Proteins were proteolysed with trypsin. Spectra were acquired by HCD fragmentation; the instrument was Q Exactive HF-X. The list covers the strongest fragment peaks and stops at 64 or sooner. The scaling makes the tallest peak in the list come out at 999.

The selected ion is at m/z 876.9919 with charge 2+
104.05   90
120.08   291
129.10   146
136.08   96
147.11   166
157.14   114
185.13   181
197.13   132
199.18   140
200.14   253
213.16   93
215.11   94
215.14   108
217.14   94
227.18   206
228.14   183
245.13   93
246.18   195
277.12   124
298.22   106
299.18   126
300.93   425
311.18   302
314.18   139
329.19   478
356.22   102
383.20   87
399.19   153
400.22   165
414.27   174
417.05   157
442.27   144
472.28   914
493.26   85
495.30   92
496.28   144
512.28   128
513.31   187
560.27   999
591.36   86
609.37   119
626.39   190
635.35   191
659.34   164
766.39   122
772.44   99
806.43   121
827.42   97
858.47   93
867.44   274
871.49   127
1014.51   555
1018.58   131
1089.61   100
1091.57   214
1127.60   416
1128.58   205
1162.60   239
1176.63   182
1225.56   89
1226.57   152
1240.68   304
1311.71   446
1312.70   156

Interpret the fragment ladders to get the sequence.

The precursor has m/z 876.9919 and charge 2+, which gives a neutral mass of 1751.969 Da.

y series (read from the C-terminus; start 19.018, water plus a proton):
y1 147.11: +128.09 = K
y2 246.18: +99.07 = V
y4 472.28: +226.10 = a gap (could be E + P, in either order)
y5 635.35: +163.07 = Y
y6 766.39: +131.04 = M
y7 867.44: +101.05 = T
y8 1014.51: +147.07 = F
y9 1127.60: +113.09 = L/I
y10 1240.68: +113.08 = L/I
y11 1311.71: +71.03 = A
Final y -> MH+: 441.27 = unidentified residues

Series: b; read from: N-terminus; start: a proton (1.007):
b2 215.14: +214.13 = a gap (could be L/I + T, in either order)
b3 329.19: +114.05 = N
b4 442.27: +113.08 = L/I
b5 513.31: +71.04 = A
b6 626.39: +113.08 = L/I

The steps fix <214.13>NLALLFTMY<226.10>VK, where a mass stands for residues that they leave open. Mass does not tell L from I, so L stands for either.

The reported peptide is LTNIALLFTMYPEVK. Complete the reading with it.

LT weighs 214.132, for the gap of 214.13.
PE weighs 226.095, for the gap of 226.10.
Its calculated mass is 1751.953 Da, and the precursor gives 1751.969.

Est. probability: 0.99
Fragment assignments: y1 at 147.11, y2 at 246.18, y4 at 472.28, y5 at 635.35, y6 at 766.39, y7 at 867.44, y8 at 1014.51, y9 at 1127.60, y10 at 1240.68, y11 at 1311.71, b2 at 215.14, b3 at 329.19, b4 at 442.27, b5 at 513.31, b6 at 626.39, y1-H2O at 129.10, b2-H2O at 197.13, b3-H2O at 311.18, b5-H2O at 495.30, b5-NH3 at 496.28, b6-NH3 at 609.37, a4 at 414.27, internal-IA-CO at 157.14, internal-IA at 185.13, internal-LL-CO at 199.18, internal-NI-CO at 200.14, internal-LL at 227.18, internal-NI at 228.14, internal-IAL at 298.22, internal-NIA at 299.18, internal-TNIA at 400.22, Imm-M at 104.05, Imm-F at 120.08, Imm-Y at 136.08